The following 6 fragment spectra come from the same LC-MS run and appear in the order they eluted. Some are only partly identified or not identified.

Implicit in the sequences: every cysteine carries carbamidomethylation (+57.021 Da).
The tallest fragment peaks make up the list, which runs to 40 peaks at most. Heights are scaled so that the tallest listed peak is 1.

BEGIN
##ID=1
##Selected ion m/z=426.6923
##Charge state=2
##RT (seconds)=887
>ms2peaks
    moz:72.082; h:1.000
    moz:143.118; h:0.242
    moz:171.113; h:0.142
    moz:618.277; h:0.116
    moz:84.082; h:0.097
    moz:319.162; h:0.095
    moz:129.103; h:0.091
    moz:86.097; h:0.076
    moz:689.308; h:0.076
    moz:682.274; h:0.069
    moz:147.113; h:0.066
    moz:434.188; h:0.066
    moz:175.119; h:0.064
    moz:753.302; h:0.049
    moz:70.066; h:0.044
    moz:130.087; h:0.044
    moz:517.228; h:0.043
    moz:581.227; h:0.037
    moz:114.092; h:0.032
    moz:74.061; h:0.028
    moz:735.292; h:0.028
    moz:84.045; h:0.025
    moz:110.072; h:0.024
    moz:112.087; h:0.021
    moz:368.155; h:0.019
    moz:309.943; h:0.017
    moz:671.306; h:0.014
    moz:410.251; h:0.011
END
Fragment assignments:
m/z 70.066: imm P
m/z 84.082: imm K-NH3
m/z 86.097: imm L/I
m/z 129.103: y1-H2O+
m/z 130.087: y1-NH3+
m/z 143.118: a2+
m/z 147.113: y1+
m/z 171.113: b2+
m/z 618.277: y5-CH4SO+
m/z 682.274: y5+
Proposed sequence: GLCM[+15.9949]MPK
P(correct): 0.45
Alternatives: GLCMM[+15.9949]PK, 0.40
Positional isomers that this scan does not fully resolve.

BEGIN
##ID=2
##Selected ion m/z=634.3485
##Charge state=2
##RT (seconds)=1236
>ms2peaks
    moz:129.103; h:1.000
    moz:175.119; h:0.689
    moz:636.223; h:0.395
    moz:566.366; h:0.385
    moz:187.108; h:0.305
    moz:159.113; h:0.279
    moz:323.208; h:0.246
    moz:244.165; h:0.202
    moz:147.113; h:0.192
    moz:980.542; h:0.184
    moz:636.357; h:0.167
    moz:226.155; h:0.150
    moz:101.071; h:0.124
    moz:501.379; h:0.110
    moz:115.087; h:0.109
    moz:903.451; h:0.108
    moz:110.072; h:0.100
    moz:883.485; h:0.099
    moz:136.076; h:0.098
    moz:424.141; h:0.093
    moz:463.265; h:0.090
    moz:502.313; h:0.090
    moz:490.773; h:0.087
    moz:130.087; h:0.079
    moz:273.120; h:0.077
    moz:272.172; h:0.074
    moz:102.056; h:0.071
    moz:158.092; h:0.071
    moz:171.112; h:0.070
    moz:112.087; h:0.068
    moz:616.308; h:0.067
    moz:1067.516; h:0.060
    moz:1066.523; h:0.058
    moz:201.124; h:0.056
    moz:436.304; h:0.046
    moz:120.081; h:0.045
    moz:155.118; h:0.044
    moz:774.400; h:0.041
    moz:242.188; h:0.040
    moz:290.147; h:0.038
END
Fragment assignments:
m/z 102.056: imm E
m/z 129.103: y1-H2O+
m/z 130.087: y1-NH3+
m/z 147.113: y1+
m/z 159.113: a2+
m/z 187.108: b2+
m/z 226.155: y2-H2O+
m/z 244.165: y2+
m/z 323.208: PPK internal
m/z 490.773: y9++
m/z 566.366: y5+
m/z 883.485: y8+
m/z 980.542: y9+
Proposed sequence: SVTPSTEPPKPK
P(correct): 0.99
Bond coverage: 6 of 11

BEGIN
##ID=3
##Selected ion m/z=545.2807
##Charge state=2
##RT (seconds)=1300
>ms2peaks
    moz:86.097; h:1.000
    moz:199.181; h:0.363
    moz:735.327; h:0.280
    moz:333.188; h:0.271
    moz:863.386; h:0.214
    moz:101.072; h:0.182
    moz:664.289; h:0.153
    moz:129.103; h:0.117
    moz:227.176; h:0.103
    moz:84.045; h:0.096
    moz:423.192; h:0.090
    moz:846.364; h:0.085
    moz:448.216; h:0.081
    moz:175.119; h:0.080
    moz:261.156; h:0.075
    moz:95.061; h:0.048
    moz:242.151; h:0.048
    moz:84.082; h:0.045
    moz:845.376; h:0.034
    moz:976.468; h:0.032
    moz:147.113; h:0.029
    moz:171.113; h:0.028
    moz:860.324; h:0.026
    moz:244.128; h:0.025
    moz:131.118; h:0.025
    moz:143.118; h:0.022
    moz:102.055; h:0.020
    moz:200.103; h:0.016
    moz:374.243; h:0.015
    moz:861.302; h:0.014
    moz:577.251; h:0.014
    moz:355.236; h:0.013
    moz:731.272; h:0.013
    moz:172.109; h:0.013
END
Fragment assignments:
m/z 84.045: imm E-H2O
m/z 86.097: imm L/I
m/z 101.072: imm Q
m/z 102.055: imm E
m/z 172.109: QA-CO internal
m/z 175.119: y1+
m/z 199.181: a2+
m/z 200.103: QA internal
m/z 227.176: b2+
m/z 242.151: LQ internal
m/z 333.188: y3+
m/z 355.236: b3+
m/z 423.192: y8-H2O++
m/z 448.216: y4+
m/z 664.289: y6+
m/z 735.327: y7+
m/z 845.376: y8-H2O+
m/z 846.364: y8-NH3+
m/z 863.386: y8+
m/z 976.468: y9+
Proposed sequence: ILQASEDGTR
P(correct): 0.99
Bond coverage: 7 of 9

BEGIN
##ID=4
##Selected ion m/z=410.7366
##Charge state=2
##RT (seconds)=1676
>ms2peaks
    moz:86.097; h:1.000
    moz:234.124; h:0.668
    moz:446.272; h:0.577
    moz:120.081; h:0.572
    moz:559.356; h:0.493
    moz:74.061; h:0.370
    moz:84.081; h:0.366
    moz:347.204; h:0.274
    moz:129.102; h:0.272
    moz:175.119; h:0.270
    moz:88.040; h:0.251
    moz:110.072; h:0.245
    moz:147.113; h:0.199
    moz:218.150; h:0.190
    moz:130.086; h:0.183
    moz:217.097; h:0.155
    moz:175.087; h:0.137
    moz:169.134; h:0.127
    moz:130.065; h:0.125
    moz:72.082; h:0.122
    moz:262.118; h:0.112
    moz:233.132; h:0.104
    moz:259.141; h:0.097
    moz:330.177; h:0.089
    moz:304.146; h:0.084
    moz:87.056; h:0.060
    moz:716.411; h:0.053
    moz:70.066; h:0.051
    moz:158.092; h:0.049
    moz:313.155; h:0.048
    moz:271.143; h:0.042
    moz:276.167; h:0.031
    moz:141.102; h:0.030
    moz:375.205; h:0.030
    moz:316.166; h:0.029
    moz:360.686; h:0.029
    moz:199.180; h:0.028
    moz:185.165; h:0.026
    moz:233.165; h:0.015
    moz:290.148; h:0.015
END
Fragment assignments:
m/z 72.082: imm V
m/z 74.061: imm T
m/z 86.097: imm L/I
m/z 87.056: a1+
m/z 120.081: imm F
m/z 158.092: y1-NH3+
m/z 175.119: y1+
m/z 234.124: a2+
m/z 259.141: y2-NH3+
m/z 262.118: b2+
m/z 276.167: y2+
m/z 330.177: y3-NH3+
m/z 347.204: y3+
m/z 375.205: b3+
m/z 446.272: y4+
m/z 559.356: y5+
Proposed sequence: NFLVATR
P(correct): 0.99
Bond coverage: 5 of 6

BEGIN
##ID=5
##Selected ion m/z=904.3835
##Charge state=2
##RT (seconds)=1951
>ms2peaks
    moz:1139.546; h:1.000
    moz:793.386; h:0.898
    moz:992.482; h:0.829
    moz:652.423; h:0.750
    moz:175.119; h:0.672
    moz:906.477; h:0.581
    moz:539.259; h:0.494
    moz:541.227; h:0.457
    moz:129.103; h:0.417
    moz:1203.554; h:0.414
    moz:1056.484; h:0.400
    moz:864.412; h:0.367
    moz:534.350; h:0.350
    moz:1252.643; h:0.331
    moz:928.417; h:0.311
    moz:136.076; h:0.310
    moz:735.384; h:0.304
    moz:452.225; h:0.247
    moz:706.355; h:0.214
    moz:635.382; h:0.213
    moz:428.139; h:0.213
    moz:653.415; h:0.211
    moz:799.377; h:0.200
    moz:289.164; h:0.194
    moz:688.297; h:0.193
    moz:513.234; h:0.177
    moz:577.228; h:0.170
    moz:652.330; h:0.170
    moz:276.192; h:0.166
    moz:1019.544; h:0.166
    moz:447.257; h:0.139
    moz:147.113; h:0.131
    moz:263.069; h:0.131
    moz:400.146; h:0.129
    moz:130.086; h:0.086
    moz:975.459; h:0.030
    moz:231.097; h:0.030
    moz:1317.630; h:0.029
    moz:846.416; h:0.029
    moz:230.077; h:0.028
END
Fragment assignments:
m/z 136.076: imm Y
m/z 175.119: y1+
m/z 230.077: b3+
m/z 289.164: y2+
m/z 428.139: b5-CH4SO+
m/z 452.225: y3+
m/z 539.259: y4+
m/z 541.227: b6-CH4SO+
m/z 652.330: y5+
m/z 688.297: b7-CH4SO+
m/z 735.384: y6-CH4SO+
m/z 799.377: y6+
m/z 928.417: y7+
m/z 992.482: y8-CH4SO+
m/z 1056.484: y8+
m/z 1139.546: y9-CH4SO+
m/z 1203.554: y9+
Proposed sequence: GGDDM[+15.9949]LFQEM[+15.9949]LSYNR
P(correct): 0.99
Bond coverage: 10 of 14

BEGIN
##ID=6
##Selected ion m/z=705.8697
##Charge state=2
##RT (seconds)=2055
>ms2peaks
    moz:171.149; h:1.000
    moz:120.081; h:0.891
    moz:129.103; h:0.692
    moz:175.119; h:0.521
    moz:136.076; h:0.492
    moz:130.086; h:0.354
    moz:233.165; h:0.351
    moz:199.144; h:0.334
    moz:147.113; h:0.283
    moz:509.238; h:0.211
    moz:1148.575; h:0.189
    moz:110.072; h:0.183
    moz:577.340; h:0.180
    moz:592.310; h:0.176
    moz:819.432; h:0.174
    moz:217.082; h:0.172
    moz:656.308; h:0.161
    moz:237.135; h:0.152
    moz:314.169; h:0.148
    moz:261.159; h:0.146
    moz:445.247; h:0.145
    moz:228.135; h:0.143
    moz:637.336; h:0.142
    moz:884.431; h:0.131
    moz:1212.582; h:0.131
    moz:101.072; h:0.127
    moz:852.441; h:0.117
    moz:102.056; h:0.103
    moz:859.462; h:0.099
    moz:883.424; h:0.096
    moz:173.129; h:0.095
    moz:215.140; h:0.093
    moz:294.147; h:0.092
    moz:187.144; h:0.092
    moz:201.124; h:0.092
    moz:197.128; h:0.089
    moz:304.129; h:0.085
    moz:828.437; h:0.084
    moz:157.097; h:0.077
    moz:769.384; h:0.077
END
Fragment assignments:
m/z 101.072: imm Q
m/z 120.081: imm F
m/z 129.103: y1-H2O+
m/z 130.086: y1-NH3+
m/z 147.113: y1+
m/z 171.149: a2+
m/z 187.144: TL-CO internal
m/z 197.128: TL-H2O internal
m/z 199.144: b2+
m/z 215.140: TL internal
m/z 217.082: DT internal
m/z 228.135: LN internal
m/z 233.165: LF-CO internal
m/z 261.159: LF internal
m/z 294.147: y2+
m/z 314.169: b3+
m/z 509.238: y4+
m/z 592.310: y5-CH4SO+
m/z 656.308: y5+
m/z 769.384: y6+
m/z 819.432: y7-CH4SO+
m/z 883.424: y7+
m/z 1212.582: y10+
Proposed sequence: VVDTLNLFSQM[+15.9949]K
P(correct): 0.99
Bond coverage: 8 of 11

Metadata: The sample is from Leishmania mexicana MHOM/GT/2001/U1103. Calcium shock and shearing, sucrose gradient centrifugation, 1% octylglucoside soluble/insoluble split; SDS-PAGE lanes cut into eight gel slices, TCEP/iodoacetamide, PNGase F deglycosylation, trypsin digestion, C18 desalting; Ultimate 3000 RSLCnano coupled to Q Exactive Orbitrap. Conditions of this sample: run type: fraction series; time: promastigote stage; material: deflagellated cell bodies; extract: detergent-soluble (1% octylglucoside supernatant); fraction: gel slice 3. Protease used: trypsin. The instrument used was Q Exactive.